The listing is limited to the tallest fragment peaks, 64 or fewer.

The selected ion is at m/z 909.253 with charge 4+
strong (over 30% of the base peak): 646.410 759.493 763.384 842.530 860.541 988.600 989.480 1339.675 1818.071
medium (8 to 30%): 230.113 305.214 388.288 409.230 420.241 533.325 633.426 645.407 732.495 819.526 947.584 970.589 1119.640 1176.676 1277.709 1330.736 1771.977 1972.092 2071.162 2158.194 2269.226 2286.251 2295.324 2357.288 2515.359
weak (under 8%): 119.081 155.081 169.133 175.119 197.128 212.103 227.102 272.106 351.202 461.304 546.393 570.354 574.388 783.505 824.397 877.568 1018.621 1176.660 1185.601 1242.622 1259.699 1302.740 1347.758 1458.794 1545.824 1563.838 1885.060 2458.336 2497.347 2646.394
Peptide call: [TMTpro]-DILITQMGTAQSVSLK[TMTpro]PGPVPEPGAEPHR
Match confidence: 99%
Calculated mass: 3632.9845 Da
Intensity explained: 85%
Stretches of unproven order: P19-V20, P21-E22, P23-E26, P27-H28
Fragment matches:
175.119  y1
409.230  y3
763.384  y7
989.480  y9
1185.601  y11
1242.622  y12
1339.675  y13
1771.977  y14
1885.060  y15
1972.092  y16
2071.162  y17
2158.194  y18
2286.251  y19
2357.288  y20
2458.336  y21
2515.359  y22
2646.394  y23
420.241  b1
533.325  b2
646.410  b3
759.493  b4
860.541  b5
988.600  b6
1119.640  b7
1176.660  b8
1277.709  b9
1563.838  b12
2295.324  b16
2269.226  y19-NH3
2497.347  y22-H2O
842.530  b5-H2O
970.589  b6-H2O
1259.699  b9-H2O
1330.736  b10-H2O
1458.794  b11-H2O
1545.824  b12-H2O
155.081  int PG
169.133  int PV-CO
197.128  int PV
212.103  int TQ-H2O
227.102  int PE
230.113  int TQ
351.202  int PGPV
546.393  int LK[TMTpro]
633.426  int SLK[TMTpro]
732.495  int VSLK[TMTpro]
305.214  intact tag

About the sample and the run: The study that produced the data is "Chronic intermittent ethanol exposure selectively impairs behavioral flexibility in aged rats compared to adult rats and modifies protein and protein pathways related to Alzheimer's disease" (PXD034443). Sample source (organism): Rattus norvegicus. Experimental condition: material: hippocampus; time: aged (70 weeks old at start); tmt mix: ethanol gavage and water gavage rats; fraction: 10. Digestion of the proteins employed trypsin. Mass spectrometer used: Q Exactive HF.